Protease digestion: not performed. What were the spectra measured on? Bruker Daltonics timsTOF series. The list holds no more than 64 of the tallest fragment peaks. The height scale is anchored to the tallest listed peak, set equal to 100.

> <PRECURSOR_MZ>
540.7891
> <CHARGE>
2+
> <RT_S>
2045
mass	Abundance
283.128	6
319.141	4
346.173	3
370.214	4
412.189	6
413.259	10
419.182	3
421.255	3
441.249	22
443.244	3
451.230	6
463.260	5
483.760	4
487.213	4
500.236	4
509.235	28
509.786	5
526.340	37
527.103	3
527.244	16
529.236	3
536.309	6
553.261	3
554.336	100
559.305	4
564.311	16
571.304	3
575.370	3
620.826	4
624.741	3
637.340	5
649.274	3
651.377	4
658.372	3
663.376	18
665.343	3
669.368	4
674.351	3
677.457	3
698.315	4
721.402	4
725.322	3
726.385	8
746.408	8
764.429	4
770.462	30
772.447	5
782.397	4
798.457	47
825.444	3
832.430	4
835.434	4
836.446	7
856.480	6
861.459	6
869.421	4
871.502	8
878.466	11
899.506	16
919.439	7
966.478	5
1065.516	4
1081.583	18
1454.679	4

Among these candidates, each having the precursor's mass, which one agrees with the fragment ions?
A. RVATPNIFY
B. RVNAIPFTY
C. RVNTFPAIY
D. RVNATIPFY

Option B, RVNAIPFTY. Matched ions (b and y): 2 for A, 8 for B, 4 for C and 4 for D.

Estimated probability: 99%
Annotation:
b5: 554.336
b7: 798.457
a5: 526.340
a7: 770.462
y4-H2O: 509.235
b4: 441.249
y4: 527.244
b8: 899.506
a4: 413.259
a8: 871.502
y2: 283.128
y3-H2O: 412.189
b5-H2O: 536.309
b3: 370.214
b6: 651.377
PFT internal: 346.173